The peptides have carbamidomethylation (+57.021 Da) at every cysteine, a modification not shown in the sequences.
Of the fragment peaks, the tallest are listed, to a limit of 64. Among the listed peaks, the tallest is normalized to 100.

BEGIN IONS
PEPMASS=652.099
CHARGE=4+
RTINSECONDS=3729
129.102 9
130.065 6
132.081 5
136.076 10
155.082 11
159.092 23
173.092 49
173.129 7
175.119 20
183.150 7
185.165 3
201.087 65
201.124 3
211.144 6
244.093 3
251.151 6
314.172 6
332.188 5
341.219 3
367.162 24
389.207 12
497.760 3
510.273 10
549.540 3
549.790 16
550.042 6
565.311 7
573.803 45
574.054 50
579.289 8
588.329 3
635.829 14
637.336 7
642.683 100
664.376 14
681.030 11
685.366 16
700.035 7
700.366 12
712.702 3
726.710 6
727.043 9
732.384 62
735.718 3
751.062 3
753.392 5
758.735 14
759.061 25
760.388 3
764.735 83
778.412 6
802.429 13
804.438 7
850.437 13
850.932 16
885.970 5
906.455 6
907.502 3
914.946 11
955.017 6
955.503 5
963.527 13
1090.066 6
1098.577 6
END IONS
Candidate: IHSLNVLEGSWVLYELSNYRGR 0.99
Elemental formula: C118H181N33O34
Share of listed intensity explained: 21%
Backbone bonds with an ion: 12 of 21
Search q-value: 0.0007
Order not shown by the fragments: I1-H2, S3-N5, E15-G21
Peak annotations: imm Y 136.08 | imm W 159.09 | y1 175.12 | b2 251.15 | y8++ 497.76 | b5 565.31 | y9++ 579.29 | y10++ 635.83 | b6 664.38 | y17+++ 681.03 | y11++ 685.37 | y12++ 778.41 | y14++ 850.44 | y14++ isotope 850.93 | y15-NH3++ 906.46 | y15++ 914.95 | b9 963.53

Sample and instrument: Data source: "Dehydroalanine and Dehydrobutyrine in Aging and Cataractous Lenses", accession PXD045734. The biological material was derived from Homo sapiens. Experimental condition: material: lens fiber cells; extract: urea-insoluble fraction; lens region: outer nucleus. The digestion used trypsin. Instrument: Q Exactive, HCD.